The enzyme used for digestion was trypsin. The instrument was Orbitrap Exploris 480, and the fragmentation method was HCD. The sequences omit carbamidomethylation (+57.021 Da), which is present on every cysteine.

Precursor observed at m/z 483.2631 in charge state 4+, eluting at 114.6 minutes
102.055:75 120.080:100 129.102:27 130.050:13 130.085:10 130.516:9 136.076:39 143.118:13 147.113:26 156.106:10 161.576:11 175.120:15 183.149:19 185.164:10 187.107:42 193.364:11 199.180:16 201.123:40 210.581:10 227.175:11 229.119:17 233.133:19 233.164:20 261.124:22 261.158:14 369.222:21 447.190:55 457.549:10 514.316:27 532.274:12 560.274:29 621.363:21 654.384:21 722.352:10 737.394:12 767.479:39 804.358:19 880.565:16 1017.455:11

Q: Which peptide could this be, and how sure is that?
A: M[Oxidation]IADLEDVFILLHEKK
How sure: 99%
Alternatives: -

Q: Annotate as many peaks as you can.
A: F immonium = 120.080 | E immonium = 102.055 | b4+ = 447.190 | int DL-CO = 201.123 | y6+ = 767.479 | b5+ = 560.274 | y1-H2O+ = 129.102 | y8++ = 514.316 | y1+ = 147.113 | b2+ = 261.124 | y10++ = 621.363 | y5+ = 654.384 | int FI-CO = 233.164 | a2+ = 233.133 | b7+ = 804.358 | int DL = 229.119 | y7+ = 880.565 | int IL-CO = 199.180 | int FI = 261.158 | int IL = 227.175 | y1-NH3+ = 130.085

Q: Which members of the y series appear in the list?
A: y1, y5, y6, y7, y8 and y10.

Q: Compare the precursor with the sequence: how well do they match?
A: The calculated m/z is 483.2643, so the error is -2.5 ppm.